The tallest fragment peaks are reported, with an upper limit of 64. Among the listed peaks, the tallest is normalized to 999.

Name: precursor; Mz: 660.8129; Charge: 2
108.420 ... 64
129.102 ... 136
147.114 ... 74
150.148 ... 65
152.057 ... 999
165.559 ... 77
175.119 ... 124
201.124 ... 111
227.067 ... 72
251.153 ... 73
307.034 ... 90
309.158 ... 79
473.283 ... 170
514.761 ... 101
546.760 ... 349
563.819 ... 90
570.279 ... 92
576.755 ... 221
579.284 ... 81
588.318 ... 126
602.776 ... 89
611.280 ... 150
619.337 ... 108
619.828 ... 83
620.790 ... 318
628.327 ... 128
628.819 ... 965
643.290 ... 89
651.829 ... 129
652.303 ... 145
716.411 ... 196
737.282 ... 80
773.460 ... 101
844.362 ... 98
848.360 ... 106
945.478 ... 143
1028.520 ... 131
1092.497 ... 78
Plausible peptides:
- VEM[Oxidation]NDKDLGQR (prob. 99%)
Molecular formula: C52H89N17O21S
Calculated monoisotopic mass: 1319.6140 Da
Mass error: -2.1 ppm
Share of listed intensity explained: 48%
Backbone bonds with an ion: 7 of 10
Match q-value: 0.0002
Order not fixed by the main ion series: N4-D5, L8-Q10
What each peak is: [(175.119, "y1"), (201.124, "a2"), (473.283, "y4"), (514.761, "y9-CH4SO^2"), (546.760, "y9^2"), (579.284, "y10-CH4SO^2"), (588.318, "y5"), (602.776, "y10-NH3^2"), (611.280, "y10^2"), (628.819, "precursor-CH4SO^2"), (652.303, "precursor-NH3^2"), (716.411, "y6"), (848.360, "b7"), (945.478, "y8"), (1028.520, "y9-CH4SO"), (1092.497, "y9")]

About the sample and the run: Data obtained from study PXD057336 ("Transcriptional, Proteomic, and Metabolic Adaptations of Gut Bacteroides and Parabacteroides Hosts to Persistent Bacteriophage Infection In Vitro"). Proteins were subjected to digestion with trypsin. Instrument: Orbitrap Exploris 480, HCD.